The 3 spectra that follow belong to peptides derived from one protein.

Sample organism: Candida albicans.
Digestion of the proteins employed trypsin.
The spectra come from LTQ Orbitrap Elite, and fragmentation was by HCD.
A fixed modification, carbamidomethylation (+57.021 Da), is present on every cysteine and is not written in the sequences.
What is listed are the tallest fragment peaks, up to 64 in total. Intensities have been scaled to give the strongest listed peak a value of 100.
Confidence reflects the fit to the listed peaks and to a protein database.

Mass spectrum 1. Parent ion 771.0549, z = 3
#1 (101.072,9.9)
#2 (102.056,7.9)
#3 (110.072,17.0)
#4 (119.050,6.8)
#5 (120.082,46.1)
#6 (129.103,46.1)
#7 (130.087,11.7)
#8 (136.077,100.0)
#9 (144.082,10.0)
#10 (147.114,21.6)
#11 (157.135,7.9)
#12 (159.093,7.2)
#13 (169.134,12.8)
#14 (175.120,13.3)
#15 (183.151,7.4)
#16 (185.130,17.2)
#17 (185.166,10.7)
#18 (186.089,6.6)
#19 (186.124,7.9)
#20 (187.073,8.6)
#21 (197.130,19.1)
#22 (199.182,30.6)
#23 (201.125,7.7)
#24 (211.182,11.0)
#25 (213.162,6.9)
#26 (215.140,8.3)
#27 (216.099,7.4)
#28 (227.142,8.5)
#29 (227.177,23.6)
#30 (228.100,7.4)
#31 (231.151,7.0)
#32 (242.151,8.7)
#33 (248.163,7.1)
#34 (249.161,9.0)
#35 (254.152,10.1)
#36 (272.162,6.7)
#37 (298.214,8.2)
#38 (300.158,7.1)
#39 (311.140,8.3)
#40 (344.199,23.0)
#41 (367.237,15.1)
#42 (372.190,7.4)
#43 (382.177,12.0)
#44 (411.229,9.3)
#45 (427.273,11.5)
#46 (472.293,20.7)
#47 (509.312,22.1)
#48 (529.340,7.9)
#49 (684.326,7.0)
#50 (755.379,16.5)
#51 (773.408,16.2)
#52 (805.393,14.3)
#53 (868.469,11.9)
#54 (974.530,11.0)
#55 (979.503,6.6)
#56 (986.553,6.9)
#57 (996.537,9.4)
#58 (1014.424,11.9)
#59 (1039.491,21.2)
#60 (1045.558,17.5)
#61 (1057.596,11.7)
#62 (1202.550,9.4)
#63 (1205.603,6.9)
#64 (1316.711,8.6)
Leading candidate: ELHPDNVYAYIQLACITYK (prob. 98%)
Assignments:
  101.072 Imm-Q
  102.056 a1
  110.072 Imm-H
  129.103 y1-H2O
  130.087 y1-NH3
  136.077 Imm-Y
  147.114 y1
  215.140 a2
  411.229 y3
  684.326 y5
  755.379 y6
  805.393 b7
  868.469 y7
  979.503 y8-NH3
  996.537 y8
  1039.491 b9
  1202.550 b10

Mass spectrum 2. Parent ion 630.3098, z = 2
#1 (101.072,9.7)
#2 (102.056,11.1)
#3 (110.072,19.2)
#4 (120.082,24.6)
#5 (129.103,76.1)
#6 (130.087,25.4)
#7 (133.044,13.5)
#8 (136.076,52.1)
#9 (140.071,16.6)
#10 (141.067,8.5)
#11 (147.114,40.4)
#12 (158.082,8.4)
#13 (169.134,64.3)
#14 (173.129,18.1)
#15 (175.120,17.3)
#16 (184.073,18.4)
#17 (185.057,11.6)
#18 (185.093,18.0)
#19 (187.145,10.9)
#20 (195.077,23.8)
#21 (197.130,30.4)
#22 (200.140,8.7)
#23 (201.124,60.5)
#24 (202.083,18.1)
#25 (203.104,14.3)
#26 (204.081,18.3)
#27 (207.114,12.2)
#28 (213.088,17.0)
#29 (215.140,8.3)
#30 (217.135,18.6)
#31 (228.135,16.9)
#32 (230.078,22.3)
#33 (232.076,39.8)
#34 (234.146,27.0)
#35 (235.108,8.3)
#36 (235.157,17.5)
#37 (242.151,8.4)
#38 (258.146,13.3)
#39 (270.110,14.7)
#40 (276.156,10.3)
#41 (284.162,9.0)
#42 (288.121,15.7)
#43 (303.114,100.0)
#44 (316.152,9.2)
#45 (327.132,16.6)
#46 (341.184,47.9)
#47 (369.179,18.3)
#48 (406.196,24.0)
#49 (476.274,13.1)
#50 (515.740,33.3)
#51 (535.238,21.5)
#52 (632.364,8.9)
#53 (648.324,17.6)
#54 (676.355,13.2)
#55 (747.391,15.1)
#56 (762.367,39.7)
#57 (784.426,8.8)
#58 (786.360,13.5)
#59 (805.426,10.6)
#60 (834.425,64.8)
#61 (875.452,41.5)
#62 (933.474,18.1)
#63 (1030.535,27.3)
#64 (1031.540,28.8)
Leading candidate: NDPVSAAESIEK (prob. 99%)
Assignments:
  102.056 Imm-E
  129.103 y1-H2O
  130.087 y1-NH3
  147.114 y1
  202.083 a2
  230.078 b2
  258.146 y2-H2O
  270.110 internal AES-H2O
  276.156 y2
  284.162 internal PVS
  288.121 internal AES
  327.132 b3
  476.274 y4
  676.355 y6
  747.391 y7
  834.425 y8

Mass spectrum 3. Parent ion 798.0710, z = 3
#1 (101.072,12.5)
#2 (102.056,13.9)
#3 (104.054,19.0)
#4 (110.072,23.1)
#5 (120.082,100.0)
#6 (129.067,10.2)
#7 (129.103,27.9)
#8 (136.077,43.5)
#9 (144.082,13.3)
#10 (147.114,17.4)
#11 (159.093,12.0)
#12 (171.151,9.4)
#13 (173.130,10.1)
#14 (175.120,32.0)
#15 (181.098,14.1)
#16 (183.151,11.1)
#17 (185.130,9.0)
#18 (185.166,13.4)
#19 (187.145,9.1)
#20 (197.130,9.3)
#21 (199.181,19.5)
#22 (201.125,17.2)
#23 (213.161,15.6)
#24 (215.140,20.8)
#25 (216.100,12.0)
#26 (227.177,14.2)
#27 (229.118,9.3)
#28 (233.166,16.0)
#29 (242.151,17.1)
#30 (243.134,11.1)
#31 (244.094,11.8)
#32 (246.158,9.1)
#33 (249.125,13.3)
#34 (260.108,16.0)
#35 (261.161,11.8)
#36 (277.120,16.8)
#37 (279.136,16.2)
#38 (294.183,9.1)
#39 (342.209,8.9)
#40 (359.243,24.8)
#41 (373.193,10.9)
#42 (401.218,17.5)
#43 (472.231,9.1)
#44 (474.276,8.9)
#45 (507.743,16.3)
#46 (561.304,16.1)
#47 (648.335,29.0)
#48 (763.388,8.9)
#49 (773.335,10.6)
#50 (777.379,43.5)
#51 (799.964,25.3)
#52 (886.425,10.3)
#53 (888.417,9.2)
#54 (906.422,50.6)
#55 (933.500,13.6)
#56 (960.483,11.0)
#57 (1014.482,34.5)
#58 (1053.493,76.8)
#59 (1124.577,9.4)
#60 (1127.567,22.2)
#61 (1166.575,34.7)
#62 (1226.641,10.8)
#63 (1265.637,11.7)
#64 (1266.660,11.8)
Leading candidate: LQKDEVDDAIVLFEESSDLAR (prob. 99%)
Assignments:
  101.072 Imm-Q
  102.056 Imm-E
  120.082 Imm-F
  175.120 y1
  185.130 internal AI
  185.166 internal IV-CO
  201.125 internal EV-CO
  213.161 internal IV
  229.118 internal EV
  233.166 internal LF-CO
  242.151 b2
  246.158 y2
  249.125 internal FE-CO
  261.161 internal LF
  277.120 internal FE
  359.243 y3
  472.231 b8(2+)
  474.276 y4
  507.743 b9(2+)
  561.304 y5
  648.335 y6
  777.379 y7
  888.417 y8-H2O
  906.422 y8
  1014.482 b9
  1053.493 y9
  1127.567 b10
  1166.575 y10
  1226.641 b11
  1265.637 y11

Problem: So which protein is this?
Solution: Protein channel (TOM70, Q59LZ5).

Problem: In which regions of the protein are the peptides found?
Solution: NDPVSAAESIEK (360-371), ELHPDNVYAYIQLACITYK (441-459), LQKDEVDDAIVLFEESSDLAR (568-588).

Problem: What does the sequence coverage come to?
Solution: Residue count: 52 covered of 629 total (8%).